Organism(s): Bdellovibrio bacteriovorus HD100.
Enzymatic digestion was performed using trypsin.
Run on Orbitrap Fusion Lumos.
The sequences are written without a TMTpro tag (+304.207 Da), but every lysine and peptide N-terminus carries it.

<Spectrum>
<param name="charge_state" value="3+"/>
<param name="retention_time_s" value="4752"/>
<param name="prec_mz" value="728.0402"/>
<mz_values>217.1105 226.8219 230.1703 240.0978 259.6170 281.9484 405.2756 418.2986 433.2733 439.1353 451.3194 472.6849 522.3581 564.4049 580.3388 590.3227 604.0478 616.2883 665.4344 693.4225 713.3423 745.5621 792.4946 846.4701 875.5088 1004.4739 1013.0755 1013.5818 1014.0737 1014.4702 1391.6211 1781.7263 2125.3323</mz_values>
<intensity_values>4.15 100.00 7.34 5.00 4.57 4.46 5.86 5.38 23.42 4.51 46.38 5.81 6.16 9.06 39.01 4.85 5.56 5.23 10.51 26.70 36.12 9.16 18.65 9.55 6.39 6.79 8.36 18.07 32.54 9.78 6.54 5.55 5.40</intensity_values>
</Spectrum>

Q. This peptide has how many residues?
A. 15 residues.

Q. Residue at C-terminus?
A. It is arginine (R).

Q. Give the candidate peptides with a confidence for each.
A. QFIVGTNNYQPMYFR
Reliability: high
Could also be: none close

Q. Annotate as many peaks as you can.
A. y4 = 616.29, y5 = 713.34, y7 = 1004.47, b1 = 433.27, b2 = 580.34, b3 = 693.42, b4 = 792.49, a1 = 405.28, a3 = 665.43

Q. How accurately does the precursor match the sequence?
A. The calculated m/z equals 728.0407; accordingly, the error equals -0.6 ppm.

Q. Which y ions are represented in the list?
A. y4, y5 and y7.

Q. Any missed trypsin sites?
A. No site was missed.

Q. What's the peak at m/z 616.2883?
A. The peak at m/z 616.2883 is assigned to y4, which represents the last 4 residues (MYFR), charge 1+.